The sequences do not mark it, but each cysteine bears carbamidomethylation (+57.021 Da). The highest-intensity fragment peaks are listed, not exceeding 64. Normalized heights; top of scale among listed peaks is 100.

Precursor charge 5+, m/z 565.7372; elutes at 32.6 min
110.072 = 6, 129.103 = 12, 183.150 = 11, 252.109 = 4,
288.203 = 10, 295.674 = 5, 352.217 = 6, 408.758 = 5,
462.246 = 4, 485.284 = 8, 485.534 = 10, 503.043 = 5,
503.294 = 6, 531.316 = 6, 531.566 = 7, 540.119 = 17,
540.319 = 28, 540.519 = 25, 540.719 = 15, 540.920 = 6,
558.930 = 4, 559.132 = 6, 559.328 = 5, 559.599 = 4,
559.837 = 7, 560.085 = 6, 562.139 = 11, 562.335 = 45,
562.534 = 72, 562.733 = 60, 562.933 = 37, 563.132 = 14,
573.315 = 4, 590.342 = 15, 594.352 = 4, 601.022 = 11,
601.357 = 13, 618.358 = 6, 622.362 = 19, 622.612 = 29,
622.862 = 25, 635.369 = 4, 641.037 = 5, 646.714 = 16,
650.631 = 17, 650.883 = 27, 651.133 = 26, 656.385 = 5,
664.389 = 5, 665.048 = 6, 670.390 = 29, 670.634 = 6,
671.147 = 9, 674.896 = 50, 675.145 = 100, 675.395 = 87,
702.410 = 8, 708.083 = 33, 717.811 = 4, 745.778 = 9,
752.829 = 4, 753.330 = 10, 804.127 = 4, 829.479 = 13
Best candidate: KPIGGHILAHASTTRISLRKGRGELR (0.90)
Modified residues: none
Molecular formula: C122H214N44O33
Calculated mass: 2823.6420 Da
Peak annotations:
* 110.072 = imm. H
* 252.109 = internal GGH
* 288.203 = y2
* 295.674 = b6++
* 352.217 = b7++
* 408.758 = b8++
* 462.246 = internal PIGGH
* 540.119 = y25^5
* 540.319 = y25^5 isotope
* 540.519 = y25^5 2nd isotope
* 540.719 = y25^5 3rd isotope
* 562.139 = p-H2O^5
* 562.335 = p-NH3^5
* 562.534 = p-NH3^5 isotope
* 562.733 = p-NH3^5 2nd isotope
* 562.933 = p-NH3^5 3rd isotope
* 573.315 = b6-NH3
* 590.342 = b6
* 601.022 = y16+++
* 601.357 = y16+++ isotope
* 646.714 = y17+++
* 670.390 = y18+++
* 708.083 = y19+++
* 745.778 = y20+++
* 829.479 = y23+++

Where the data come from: The material is from Homo sapiens. Enzymatic digestion was performed using trypsin. The experiment used HCD for fragmentation.